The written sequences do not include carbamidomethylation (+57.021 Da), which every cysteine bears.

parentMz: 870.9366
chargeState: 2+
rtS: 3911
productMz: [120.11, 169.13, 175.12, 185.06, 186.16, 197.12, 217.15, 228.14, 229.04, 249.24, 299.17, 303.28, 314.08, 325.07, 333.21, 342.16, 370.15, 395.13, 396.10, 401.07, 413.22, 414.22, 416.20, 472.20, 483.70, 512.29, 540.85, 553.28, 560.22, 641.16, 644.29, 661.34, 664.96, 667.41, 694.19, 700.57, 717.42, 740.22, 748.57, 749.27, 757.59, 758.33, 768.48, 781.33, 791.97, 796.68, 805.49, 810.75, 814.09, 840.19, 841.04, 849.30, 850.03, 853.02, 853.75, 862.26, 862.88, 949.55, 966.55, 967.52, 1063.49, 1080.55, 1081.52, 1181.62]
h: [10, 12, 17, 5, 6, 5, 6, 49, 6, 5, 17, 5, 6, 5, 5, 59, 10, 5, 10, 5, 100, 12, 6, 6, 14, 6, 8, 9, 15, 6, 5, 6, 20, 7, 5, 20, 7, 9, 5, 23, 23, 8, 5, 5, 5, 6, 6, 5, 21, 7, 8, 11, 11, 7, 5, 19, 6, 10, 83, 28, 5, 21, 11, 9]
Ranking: {"(carb)-ALNAFTNPTTNSYKR": "45%", "(carb)-AINAFTNPTTNSYKR": "45%"}
I/L variants: identical fragment masses.
Neutral mass: 1739.859 Da
Fragment annotation (best match): 413.22: b4, 966.55: y8, 342.16: b3, 228.14: b2, 967.52: y8 iso1, 757.59: y13++, 1080.55: y9, 814.09: y14++, 700.57: y12++, 664.96: y11++, 862.26: p-H2O++, 175.12: y1, 560.22: b5, 483.70: y8++, 414.22: b4 iso1, 1081.52: y9 iso1, 120.11: Imm-F, 396.10: b4-NH3, 949.55: y8-NH3, 1181.62: y10, 553.28: y4, 758.33: b7-NH3, 540.85: y9++, 667.41: y5, 661.34: b6, 768.48: y6, 644.29: b6-NH3, 395.13: b4-H2O, 303.28: y2, 1063.49: y9-NH3, 325.07: b3-NH3

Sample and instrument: Species listed for the study: Rhizobium sp. Leaf68 and Sphingomonas sp. Leaf257. Peptides were produced with trypsin as the protease. The spectra come from Orbitrap Fusion, and fragmentation was by HCD. Fragments were measured at unit resolution, so match them within 0.5 m/z.